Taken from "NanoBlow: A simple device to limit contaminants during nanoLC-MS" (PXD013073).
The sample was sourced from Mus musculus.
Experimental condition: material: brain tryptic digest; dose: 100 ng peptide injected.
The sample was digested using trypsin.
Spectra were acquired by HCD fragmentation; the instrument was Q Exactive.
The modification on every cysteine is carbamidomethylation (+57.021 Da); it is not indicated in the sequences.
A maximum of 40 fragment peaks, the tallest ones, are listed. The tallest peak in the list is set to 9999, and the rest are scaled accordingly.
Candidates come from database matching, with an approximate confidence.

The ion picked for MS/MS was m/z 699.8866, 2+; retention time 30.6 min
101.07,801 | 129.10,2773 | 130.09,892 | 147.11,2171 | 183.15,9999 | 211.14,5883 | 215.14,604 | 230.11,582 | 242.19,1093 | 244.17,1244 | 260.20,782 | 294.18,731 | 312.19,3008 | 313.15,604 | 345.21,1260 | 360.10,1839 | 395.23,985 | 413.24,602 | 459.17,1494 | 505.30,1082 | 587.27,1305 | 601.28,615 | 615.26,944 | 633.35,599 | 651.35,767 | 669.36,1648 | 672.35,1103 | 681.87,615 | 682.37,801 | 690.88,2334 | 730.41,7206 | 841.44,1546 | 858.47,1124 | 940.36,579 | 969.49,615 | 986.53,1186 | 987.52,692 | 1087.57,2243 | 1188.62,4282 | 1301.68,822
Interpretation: PLTTQQPQSGTLK
Estimated confidence: very high, 99%
Alternative assignments: n/a
Modifications: none; Molecular formula: C60H103N17O21; Calculated monoisotopic mass: 1397.7514 Da; Precursor error: +5.1 ppm; Cleavages seen: 8 of 12; Protein: Synapsin-2 (Syn2, Q64332); Protein's organism: Mus musculus; Order not fixed by the main ion series: P1-L2, P7-Q8, S9-T11
Fragment matches: 147.11 is y(1), 260.20 is y(2), 505.30 is y(5), 730.41 is y(7), 858.47 is y(8), 986.53 is y(9), 1087.57 is y(10), 1188.62 is y(11), 211.14 is b(2), 312.19 is b(3), 413.24 is b(4), 669.36 is b(6), 129.10 is y(1)-18, 130.09 is y(1)-17, 242.19 is y(2)-18, 841.44 is y(8)-17, 969.49 is y(9)-17, 294.18 is b(3)-18, 395.23 is b(4)-18, 183.15 is a(2), 690.88 is prec-18^2, 215.14 is internal LT, 230.11 is internal TQ, 313.15 is internal PQS, 101.07 is Imm-Q